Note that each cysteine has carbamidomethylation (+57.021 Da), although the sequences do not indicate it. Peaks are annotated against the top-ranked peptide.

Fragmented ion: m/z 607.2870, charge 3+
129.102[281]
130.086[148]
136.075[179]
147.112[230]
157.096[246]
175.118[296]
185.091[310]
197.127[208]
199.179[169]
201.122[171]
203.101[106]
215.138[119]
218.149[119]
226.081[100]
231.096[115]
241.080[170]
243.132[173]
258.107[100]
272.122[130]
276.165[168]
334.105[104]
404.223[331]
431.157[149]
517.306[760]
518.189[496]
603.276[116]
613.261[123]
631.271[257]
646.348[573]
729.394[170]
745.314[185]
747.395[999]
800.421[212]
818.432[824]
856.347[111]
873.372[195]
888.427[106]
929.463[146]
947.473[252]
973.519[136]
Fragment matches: 175.118 y1; 276.165 y2; 404.223 y3; 517.306 y4; 646.348 y5; 747.395 y6; 818.432 y7; 947.473 y8; 185.091 b2; 272.122 b3; 518.189 b5; 631.271 b6; 745.314 b7; 873.372 b8; 800.421 y7-H2O; 929.463 y8-H2O; 613.261 b6-H2O; 856.347 b8-NH3; 157.096 a2; 603.276 a6; 203.101 internal-TE-CO; 215.138 internal-EL-CO; 231.096 internal-TE; 243.132 internal-EL; 258.107 internal-QE; 334.105 internal-SMD; 431.157 internal-PSMD
Plausible peptides:
#1 SPSMDLNQEATELQTR [near certain, 99%]
Modified residues: none; Molecular formula: C73H122N22O30S; Theoretical neutral mass: 1818.8418 Da; Precursor error: -1.4 ppm; Intensity explained: 78%; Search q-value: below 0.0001; Protein: Desmoplakin b (LOC115591463, A0A671W225); Observed mass: 1818.839 Da

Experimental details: Material from Sparus aurata was analysed. Conditions of this sample: material: skin mucus; treatment: hypoxia. Digestion protease: trypsin. Spectrometer: Q Exactive.